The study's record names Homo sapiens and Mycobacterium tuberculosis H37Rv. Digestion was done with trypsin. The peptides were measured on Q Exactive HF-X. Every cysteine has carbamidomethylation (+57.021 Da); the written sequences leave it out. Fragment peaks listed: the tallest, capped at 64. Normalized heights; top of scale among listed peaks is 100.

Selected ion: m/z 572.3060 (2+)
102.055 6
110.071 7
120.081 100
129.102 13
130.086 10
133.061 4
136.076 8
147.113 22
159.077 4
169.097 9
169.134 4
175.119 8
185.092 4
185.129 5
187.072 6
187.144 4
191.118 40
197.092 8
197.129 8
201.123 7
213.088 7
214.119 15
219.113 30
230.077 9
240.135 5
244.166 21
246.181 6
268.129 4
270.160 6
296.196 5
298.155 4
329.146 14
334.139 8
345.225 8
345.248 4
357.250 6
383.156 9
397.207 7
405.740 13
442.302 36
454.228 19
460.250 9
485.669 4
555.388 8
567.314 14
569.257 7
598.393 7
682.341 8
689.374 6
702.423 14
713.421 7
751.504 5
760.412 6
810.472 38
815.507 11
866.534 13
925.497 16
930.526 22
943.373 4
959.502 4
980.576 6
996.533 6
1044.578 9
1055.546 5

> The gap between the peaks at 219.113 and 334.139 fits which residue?
The difference is 115.026, which corresponds to aspartate (D), residue mass 115.027.

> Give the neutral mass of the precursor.
Multiplying (m/z − 1.00728) by 2 gives a neutral mass of 1142.597 Da.

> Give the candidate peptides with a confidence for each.
FADPDLQLPK
Confidence: 0.99

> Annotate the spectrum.
y1 (147.113), y2 (244.166), y3 (357.250), y5 (598.393), y6 (713.421), y7 (810.472), y7++ (405.740), y8 (925.497), y9 (996.533), b2 (219.113), b3 (334.139), y1-H2O (129.102), y1-NH3 (130.086), a2 (191.118), int. AD-CO (159.077), int. DP-CO (185.092), int. AD (187.072), int. DP (213.088), int. PDLQ (454.228), int. PDLQL (567.314), Imm-F (120.081)

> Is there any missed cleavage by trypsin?
None present.

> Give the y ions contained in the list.
y1, y2, y3, y5, y6, y7, y8 and y9.

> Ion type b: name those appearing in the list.
b2 and b3.

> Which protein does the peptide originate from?
Conserved protein (Rv3438, I6X7B3, Mycobacterium tuberculosis), residues 249 to 258.